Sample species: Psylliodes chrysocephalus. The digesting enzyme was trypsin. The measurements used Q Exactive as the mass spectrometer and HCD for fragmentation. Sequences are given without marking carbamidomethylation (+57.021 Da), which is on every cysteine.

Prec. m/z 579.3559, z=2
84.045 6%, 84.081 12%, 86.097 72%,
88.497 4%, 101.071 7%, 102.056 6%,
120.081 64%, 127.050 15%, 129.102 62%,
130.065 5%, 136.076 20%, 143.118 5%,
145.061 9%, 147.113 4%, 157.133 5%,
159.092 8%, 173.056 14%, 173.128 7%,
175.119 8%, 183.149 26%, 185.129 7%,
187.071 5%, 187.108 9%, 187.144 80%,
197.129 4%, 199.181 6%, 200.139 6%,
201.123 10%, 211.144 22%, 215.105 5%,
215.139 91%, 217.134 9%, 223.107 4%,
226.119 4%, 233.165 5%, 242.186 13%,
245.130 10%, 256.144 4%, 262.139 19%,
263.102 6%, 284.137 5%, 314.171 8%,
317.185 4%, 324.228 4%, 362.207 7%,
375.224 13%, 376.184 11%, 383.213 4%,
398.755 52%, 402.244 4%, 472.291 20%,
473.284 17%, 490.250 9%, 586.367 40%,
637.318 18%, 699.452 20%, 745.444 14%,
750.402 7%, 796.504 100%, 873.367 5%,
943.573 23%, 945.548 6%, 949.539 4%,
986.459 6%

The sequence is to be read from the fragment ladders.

The precursor at m/z 579.3559, charge 2+, has a neutral mass of 1156.697 Da.

y ladder, read from the C-terminal end, beginning with water plus a proton (19.018):
y1 175.119: +156.101 = R
y3 402.244: +227.125 = a gap (could be A + R, or L/I + N, or Q + V, in either order)
y4 473.284: +71.040 = A
y5 586.367: +113.083 = L/I
y6 699.452: +113.085 = L/I
y7 796.504: +97.052 = P
y8 943.573: +147.069 = F
Gap from the last y ion to MH+: 214.13 = a gap (could be L/I + T, in either order)

b ions: N-terminus first, starting mass one proton (1.007):
b2 215.139: +214.132 = a gap (could be L/I + T, in either order)
b3 362.207: +147.068 = F

That gives [214.132 Da]FPLLA[227.125 Da]R; these steps do not settle the rest. Each L may be isoleucine.

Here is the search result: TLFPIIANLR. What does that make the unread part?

TL weighs 214.132, for the gap of 214.132.
NL weighs 227.127, for the gap of 227.125.
Total: 1156.697 Da calculated, 1156.697 Da from the precursor.

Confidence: 99%
Matched peaks:
175.119 y1+
402.244 y3+
473.284 y4+
586.367 y5+
699.452 y6+
796.504 y7+
398.755 y7++
943.573 y8+
472.291 y8++
215.139 b2+
362.207 b3+
197.129 b2-H2O+
187.144 a2+
157.133 int(IA-CO)
183.149 int(PI-CO)
185.129 int(IA)
211.144 int(PI)
217.134 int(FP-CO)
245.130 int(FP)
324.228 int(PII)
86.097 imm(L/I)
120.081 imm(F)